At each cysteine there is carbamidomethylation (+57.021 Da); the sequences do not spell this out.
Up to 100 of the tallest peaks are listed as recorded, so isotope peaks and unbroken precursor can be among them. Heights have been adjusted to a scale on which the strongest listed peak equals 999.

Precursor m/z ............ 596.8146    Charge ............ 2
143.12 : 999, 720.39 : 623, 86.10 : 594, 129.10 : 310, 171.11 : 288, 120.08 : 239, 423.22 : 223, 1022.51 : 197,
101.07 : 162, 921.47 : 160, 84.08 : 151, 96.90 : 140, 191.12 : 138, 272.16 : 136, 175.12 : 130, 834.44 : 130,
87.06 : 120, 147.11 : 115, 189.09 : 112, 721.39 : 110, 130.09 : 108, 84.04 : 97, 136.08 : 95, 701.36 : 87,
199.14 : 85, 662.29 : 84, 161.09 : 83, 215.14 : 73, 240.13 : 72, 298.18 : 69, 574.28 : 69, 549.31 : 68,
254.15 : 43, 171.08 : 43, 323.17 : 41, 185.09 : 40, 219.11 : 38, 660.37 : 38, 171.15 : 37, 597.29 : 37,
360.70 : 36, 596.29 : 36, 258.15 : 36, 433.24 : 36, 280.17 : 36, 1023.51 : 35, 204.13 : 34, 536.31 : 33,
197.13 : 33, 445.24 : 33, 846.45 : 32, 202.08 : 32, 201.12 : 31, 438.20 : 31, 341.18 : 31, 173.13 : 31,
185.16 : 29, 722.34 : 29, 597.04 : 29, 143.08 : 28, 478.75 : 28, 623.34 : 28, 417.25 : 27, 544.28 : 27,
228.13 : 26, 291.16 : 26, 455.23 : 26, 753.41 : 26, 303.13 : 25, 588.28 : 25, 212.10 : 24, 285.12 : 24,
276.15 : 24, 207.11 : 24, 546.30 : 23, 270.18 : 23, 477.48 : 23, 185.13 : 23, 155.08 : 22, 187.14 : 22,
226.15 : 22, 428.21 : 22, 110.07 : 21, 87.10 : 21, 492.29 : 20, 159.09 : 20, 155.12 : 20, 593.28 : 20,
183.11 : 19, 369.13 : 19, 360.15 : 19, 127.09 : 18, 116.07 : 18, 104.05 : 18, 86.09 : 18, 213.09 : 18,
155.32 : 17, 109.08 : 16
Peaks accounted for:
* 147.11 = y1
* 276.15 = y2
* 423.22 = y3
* 536.31 = y4
* 623.34 = y5
* 720.39 = y6
* 360.70 = y6++
* 834.44 = y7
* 921.47 = y8
* 1022.51 = y9
* 171.11 = b2
* 272.16 = b3
* 129.10 = y1-H2O
* 130.09 = y1-NH3
* 258.15 = y2-H2O
* 254.15 = b3-H2O
* 341.18 = b4-H2O
* 455.23 = b5-H2O
* 143.12 = a2
* 161.09 = internal TS-CO
* 171.08 = internal TS-H2O
* 173.13 = internal SI-CO
* 183.11 = internal SI-H2O
* 185.09 = internal PS
* 187.14 = internal IT-CO
* 189.09 = internal TS
* 197.13 = internal IT-H2O
* 201.12 = internal SI
* 202.08 = internal SN
* 212.10 = internal NP
* 215.14 = internal IT
* 280.17 = internal PSI-H2O
* 285.12 = internal TSN-H2O
* 298.18 = internal PSI
* 303.13 = internal TSN
* 445.24 = internal PSIF
* 574.28 = internal PSIFE
* 84.04 = imm(E-H2O)
* 84.08 = imm(K-NH3)
* 86.10 = imm(L/I)
* 87.06 = imm(N)
* 120.08 = imm(F)
* 87.10 = imm(L/I) M+1
* 721.39 = y6 M+1
* 1023.51 = y9 M+1
First choice: GITSNPSIFEK 99%
Intensity explained: 73%
Bond coverage: 9 of 10
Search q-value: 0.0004
Measured neutral mass: 1191.615 Da
Order not fixed by the main ion series: G1-I2

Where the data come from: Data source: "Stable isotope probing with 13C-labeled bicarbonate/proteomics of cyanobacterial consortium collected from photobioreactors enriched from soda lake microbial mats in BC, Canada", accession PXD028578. Sample organism: Phormidium sp. OSCR. Recorded for this sample: material: cell pellet; treatment: 13C-bicarbonate (2% 13C); setting: stirred photobioreactor, 16:8 h light:dark. The proteins had been digested by trypsin. Setup: Q Exactive, HCD.